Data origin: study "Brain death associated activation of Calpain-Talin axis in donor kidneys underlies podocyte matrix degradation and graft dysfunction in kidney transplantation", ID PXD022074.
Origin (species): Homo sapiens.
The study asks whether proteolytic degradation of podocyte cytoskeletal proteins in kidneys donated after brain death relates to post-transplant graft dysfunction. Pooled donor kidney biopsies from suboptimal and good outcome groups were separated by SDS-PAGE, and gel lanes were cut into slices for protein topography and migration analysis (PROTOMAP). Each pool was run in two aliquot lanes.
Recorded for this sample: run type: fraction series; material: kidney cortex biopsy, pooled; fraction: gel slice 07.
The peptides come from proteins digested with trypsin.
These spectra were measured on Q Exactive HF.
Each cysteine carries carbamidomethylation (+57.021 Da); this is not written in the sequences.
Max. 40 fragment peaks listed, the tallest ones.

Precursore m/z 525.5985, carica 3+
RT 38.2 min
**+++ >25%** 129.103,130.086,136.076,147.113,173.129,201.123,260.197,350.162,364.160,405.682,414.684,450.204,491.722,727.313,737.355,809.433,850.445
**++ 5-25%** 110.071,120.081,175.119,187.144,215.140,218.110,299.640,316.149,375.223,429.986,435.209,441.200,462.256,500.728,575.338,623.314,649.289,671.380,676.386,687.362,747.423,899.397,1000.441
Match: [Delta:H(2)C(2)]-HRDYETATLSDIK [likely]
Neutral mass: 1573.774 Da
Assigned peaks:
110.071 immonium H
129.103 y1-H2O
130.086 y1-NH3
136.076 immonium Y
147.113 y1
173.129 internal-LS-CO
187.144 internal-TL-CO
201.123 internal-LS
215.140 internal-TL
218.110 b3^2
260.197 y2
299.640 b4^2
316.149 internal-LSD
364.160 b5^2
375.223 y3
405.682 b6-H2O^2
414.684 b6^2
435.209 b3
441.200 b7-H2O^2
450.204 b7^2
462.256 y4
491.722 b8-H2O^2
500.728 b8^2
575.338 y5
649.289 b11-H2O^2
676.386 y6
727.313 b5
747.423 y7
899.397 b7
1000.441 b8